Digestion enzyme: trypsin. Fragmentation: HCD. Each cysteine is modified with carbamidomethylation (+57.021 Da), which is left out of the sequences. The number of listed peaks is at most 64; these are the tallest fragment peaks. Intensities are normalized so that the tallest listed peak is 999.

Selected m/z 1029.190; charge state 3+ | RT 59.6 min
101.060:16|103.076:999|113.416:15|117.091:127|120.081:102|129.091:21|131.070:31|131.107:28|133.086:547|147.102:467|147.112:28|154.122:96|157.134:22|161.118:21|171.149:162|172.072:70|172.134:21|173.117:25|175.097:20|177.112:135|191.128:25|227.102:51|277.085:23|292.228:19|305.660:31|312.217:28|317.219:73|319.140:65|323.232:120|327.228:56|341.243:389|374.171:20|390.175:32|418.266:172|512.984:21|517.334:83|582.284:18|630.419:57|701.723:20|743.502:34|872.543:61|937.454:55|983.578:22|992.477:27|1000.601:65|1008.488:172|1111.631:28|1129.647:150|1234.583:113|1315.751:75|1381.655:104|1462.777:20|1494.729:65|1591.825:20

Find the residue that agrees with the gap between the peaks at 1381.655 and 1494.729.
Subtraction gives 113.074, which matches the residue mass of leucine or isoleucine (L/I) (113.084).

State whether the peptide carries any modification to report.
Yes, modified as follows: carbamylation on the N-terminus and oxidation on M15.

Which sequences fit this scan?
{"[Carbamyl]-QFAPIHAEAPEFIEM[Oxidation]SVEQEILVTGIK": "good, 90%"}

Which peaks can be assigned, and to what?
120.081 (F immonium), 147.112 (y1), 172.072 (b1), 317.219 (y3), 319.140 (b2), 374.171 (int PEF), 390.175 (b3), 418.266 (y4), 517.334 (y5), 630.419 (y6), 743.502 (y7), 872.543 (y8), 937.454 (b8), 983.578 (y9-NH3), 1000.601 (y9), 1008.488 (b9), 1111.631 (y10-H2O), 1129.647 (y10), 1234.583 (b11), 1315.751 (y12), 1381.655 (b12), 1462.777 (y13), 1494.729 (b13), 1591.825 (y14)

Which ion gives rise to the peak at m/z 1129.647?
The peak at m/z 1129.647 belongs to y10, i.e. the last 10 residues (EQEILVTGIK), charge 1+.

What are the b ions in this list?
b1, b2, b3, b8, b9, b11, b12 and b13.

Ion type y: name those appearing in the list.
y1, y3, y4, y5, y6, y7, y8, y9, y10, y12, y13 and y14.

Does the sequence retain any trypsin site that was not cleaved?
None present.